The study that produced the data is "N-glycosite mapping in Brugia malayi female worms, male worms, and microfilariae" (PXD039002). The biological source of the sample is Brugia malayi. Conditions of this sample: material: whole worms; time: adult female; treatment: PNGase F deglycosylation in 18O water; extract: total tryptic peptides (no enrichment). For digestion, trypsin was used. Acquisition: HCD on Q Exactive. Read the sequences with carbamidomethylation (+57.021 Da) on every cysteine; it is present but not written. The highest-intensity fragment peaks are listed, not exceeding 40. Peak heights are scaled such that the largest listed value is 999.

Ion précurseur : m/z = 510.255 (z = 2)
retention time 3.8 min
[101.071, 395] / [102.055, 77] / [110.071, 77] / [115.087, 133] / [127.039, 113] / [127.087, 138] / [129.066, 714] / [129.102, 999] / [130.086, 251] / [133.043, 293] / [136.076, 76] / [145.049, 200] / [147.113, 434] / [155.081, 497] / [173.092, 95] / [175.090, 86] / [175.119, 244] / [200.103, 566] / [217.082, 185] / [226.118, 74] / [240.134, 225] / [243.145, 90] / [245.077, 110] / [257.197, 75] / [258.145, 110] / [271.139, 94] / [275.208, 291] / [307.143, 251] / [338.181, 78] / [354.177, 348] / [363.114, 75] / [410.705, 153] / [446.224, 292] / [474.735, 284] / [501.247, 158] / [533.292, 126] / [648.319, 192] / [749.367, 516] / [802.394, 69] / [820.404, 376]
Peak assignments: {"101.071": "a2", "102.055": "imm(E)", "129.066": "b2", "129.102": "y1-H2O", "130.086": "y1-NH3", "147.113": "y1", "155.081": "internal AT-H2O", "173.092": "internal AT", "200.103": "b3", "217.082": "internal TD", "240.134": "internal EK-H2O", "243.145": "a4", "245.077": "internal DE", "257.197": "y2-H2O", "258.145": "internal EK", "271.139": "b4", "275.208": "y2", "354.177": "b5-H2O", "410.705": "y7++", "446.224": "y8++", "474.735": "y9++", "501.247": "p-H2O++", "533.292": "y4", "648.319": "y5", "749.367": "y6", "802.394": "y7-H2O", "820.404": "y7"}
Top hit: AGAATDEEKK [very high]
Share of listed intensity explained: 81%
Cleavages seen: 8 of 9
Precursor neutral mass: 1018.495 Da
Order not shown by the fragments: none